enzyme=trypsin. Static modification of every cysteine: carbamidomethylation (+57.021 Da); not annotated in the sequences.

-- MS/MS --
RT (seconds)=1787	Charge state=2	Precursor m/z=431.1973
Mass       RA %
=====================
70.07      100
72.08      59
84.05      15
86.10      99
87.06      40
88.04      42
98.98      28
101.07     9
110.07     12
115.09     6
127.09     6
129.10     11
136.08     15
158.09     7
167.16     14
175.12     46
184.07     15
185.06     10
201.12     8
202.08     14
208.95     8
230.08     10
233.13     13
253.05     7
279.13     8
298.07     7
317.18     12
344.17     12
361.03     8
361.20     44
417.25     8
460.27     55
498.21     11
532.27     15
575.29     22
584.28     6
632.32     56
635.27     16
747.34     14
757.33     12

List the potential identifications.
NDGDVWR
Confidence: 0.99

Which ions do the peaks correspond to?
72.08 -> imm(V), 87.06 -> a1, 88.04 -> imm(D), 158.09 -> y1-NH3, 175.12 -> y1, 202.08 -> a2, 230.08 -> b2, 344.17 -> y2-NH3, 361.20 -> y2, 460.27 -> y3, 575.29 -> y4, 632.32 -> y5, 747.34 -> y6

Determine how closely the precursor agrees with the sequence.
Using the theoretical m/z of 431.1961, one obtains an error of +2.7 ppm.